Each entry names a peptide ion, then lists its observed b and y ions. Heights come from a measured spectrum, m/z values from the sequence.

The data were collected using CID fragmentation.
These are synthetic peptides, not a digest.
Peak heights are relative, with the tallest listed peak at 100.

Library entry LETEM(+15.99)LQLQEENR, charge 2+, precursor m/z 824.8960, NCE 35
788.3897, 100.00 y6
620.2596, 87.50 b5
547.2471, 62.50 y4
675.3057, 62.50 y5
703.8326, 43.75 y11(2+)
916.4483, 43.75 y7
1176.5677, 43.75 y9
733.3437, 37.50 b6
1029.5323, 37.50 y8
1102.5449, 31.25 b9
974.4863, 25.00 b8
861.4022, 18.75 b7
1231.5875, 18.75 b10
289.1619, 12.50 y2
418.2045, 12.50 y3
768.3539, 12.50 y12(2+)
1360.6301, 12.50 b11
1406.6581, 12.50 y11
473.2242, 6.25 b4
588.7875, 6.25 y9(2+)
1305.6104, 6.25 y10
1474.6730, 6.25 b12

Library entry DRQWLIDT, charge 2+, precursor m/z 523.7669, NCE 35
812.4413, 100.00 b6
464.2378, 51.03 b7(2+)
235.0925, 46.95 y2
699.3573, 36.74 b5
348.1765, 18.37 y3
927.4683, 18.37 b7
406.7243, 12.24 b6(2+)
586.2732, 8.16 b4
461.2606, 6.12 y4
350.1823, 4.08 b5(2+)
400.1939, 4.08 b3

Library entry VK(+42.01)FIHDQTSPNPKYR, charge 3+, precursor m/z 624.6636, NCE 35
801.9048, 100.00 y13(2+)
774.4257, 31.01 y6
563.3300, 18.01 y4
671.8286, 16.00 y11(2+)
387.7165, 14.00 y6(2+)
728.3706, 14.00 y12(2+)
270.1812, 12.00 b2
886.9576, 10.00 y14(2+)
603.2991, 8.00 y10(2+)
417.2496, 7.00 b3
1098.5579, 7.00 b9
545.7856, 6.00 y9(2+)
782.4196, 6.00 b6
861.4577, 6.00 y7
431.2325, 5.00 y7(2+)
677.3729, 4.00 y5
962.5054, 4.00 y8
455.7427, 3.00 b7(2+)
506.2665, 3.00 b8(2+)
530.3337, 3.00 b4
549.7825, 3.00 b9(2+)
667.3926, 3.00 b5
910.4781, 3.00 b7
1011.5258, 3.00 b8
282.1686, 2.00 y4(2+)
338.1823, 2.00 y2
481.7563, 2.00 y8(2+)
598.3090, 2.00 b10(2+)
1090.5640, 2.00 y9
391.7134, 1.00 b6(2+)
466.2773, 1.00 y3
767.9042, 1.00 b13(2+)
849.4359, 1.00 b14(2+)
1205.5909, 1.00 y10
1309.6536, 1.00 b11

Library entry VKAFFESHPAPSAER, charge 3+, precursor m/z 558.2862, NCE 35
723.3441, 100.00 y13(2+)
727.3734, 22.09 y7
687.8255, 16.28 y12(2+)
228.1707, 8.14 b2
476.2358, 8.14 y9(2+)
364.1903, 6.98 y7(2+)
614.2913, 6.98 y11(2+)
946.4781, 6.98 b8
473.7427, 4.65 b8(2+)
540.7571, 4.65 y10(2+)
787.3915, 4.65 y14(2+)
749.8699, 3.49 b14(2+)
280.1454, 2.33 y5(2+)
299.2078, 2.33 b3
375.1987, 2.33 y3
522.2691, 2.33 b9(2+)
630.3206, 2.33 y6
175.1190, 1.16 y1
462.2307, 1.16 y4

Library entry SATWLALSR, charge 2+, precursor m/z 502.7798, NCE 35
423.7452, 100.00 y7(2+)
446.2722, 100.00 y4
559.2875, 89.99 b5
745.4355, 37.99 y6
262.1510, 35.01 y2
375.2350, 33.01 y3
846.4832, 27.00 y7
630.3246, 24.00 b6
743.4086, 22.00 b7
260.1241, 11.00 b3
459.2638, 11.00 y8(2+)
830.4407, 7.00 b8
159.0764, 6.00 b2
175.1190, 5.00 y1
373.2214, 3.00 y6(2+)